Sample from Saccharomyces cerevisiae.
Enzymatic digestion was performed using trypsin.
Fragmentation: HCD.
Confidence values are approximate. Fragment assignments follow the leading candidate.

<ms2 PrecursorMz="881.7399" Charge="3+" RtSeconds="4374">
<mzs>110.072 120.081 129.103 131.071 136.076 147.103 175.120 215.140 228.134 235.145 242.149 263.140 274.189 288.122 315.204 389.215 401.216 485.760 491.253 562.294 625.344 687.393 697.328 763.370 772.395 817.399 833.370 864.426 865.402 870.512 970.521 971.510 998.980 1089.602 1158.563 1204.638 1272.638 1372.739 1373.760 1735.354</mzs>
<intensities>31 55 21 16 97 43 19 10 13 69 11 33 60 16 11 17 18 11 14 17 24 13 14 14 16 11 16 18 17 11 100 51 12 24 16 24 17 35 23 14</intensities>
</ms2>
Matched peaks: imm(H) at 110.072, imm(F) at 120.081, imm(Y) at 136.076, y(1) at 175.120, a(2) at 235.145, b(2) at 263.140, y(2) at 274.189, y(3) at 389.215, y(8)^2 at 485.760, b(4) at 491.253, y(5) at 625.344, int PTFHVD at 697.328, y(8) at 970.521
Proposed sequence: YVLDFYGGPDDENGMPTFHVDVR (confidence 90%)
Share of listed intensity explained: 52%
Protein's organism: Saccharomyces cerevisiae